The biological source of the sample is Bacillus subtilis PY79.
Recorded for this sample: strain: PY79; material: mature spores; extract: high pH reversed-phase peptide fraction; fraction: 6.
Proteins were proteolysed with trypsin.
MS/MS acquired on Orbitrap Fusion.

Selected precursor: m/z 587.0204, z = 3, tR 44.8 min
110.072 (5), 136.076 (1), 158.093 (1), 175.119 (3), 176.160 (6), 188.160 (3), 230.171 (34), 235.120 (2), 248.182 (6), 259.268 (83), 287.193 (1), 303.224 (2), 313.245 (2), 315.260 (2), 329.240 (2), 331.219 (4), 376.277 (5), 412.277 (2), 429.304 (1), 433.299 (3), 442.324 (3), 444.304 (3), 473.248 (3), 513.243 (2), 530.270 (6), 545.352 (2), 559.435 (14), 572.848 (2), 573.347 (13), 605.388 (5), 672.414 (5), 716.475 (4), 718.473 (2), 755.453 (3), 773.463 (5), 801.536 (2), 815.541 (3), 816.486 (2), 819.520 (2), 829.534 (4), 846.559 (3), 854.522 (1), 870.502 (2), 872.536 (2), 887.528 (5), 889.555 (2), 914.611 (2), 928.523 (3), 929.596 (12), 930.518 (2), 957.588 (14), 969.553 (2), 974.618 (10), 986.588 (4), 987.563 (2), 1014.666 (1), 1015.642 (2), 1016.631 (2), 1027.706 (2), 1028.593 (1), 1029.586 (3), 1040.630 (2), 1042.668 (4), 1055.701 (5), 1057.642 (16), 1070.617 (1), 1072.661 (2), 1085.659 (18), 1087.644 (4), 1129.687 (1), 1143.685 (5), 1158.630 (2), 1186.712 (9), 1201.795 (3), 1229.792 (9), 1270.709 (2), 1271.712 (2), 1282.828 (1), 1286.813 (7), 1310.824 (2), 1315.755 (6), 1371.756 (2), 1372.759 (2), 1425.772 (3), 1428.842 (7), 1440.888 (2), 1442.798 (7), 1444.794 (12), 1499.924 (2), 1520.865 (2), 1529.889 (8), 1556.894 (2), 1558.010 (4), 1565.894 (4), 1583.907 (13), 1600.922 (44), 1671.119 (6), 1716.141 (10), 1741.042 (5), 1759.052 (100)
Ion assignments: y1 at 175.119; y5 at 473.248; y6 at 530.270; y7 at 887.528; y9 at 1087.644; y10 at 1186.712; y11 at 1315.755; y12 at 1428.842; b1 at 331.219; b2 at 444.304; b3 at 573.347; b4 at 672.414; b5 at 773.463; b6 at 872.536; b7 at 1229.792; b8 at 1286.813; b10 at 1440.888; y1-NH3 at 158.093; y6-NH3 at 513.243; y7-NH3 at 870.502; y9-NH3 at 1070.617; b5-H2O at 755.453; b6-H2O at 854.522; a1 at 303.224; a3 at 545.352; a7 at 1201.795; precursor at 1759.052; tag ion at 230.171
Interpretation: [+229.1629]-TLEVTVK[+229.1629]GPGSGR [very strong, 99%]
Modified residues: a TMT 6/10/11-plex tag on the N-terminus and a TMT 6/10/11-plex tag on K7
Mass error: -0.7 ppm
Intensity explained: 37%
Bond coverage: 10 of 12
Source protein: Small ribosomal subunit protein uS11 (rpsK, P04969)
Location: 83-95
Organism: Bacillus subtilis
Neutral mass: 1758.039 Da
Order not fixed by the main ion series: P9-G10, S11-G12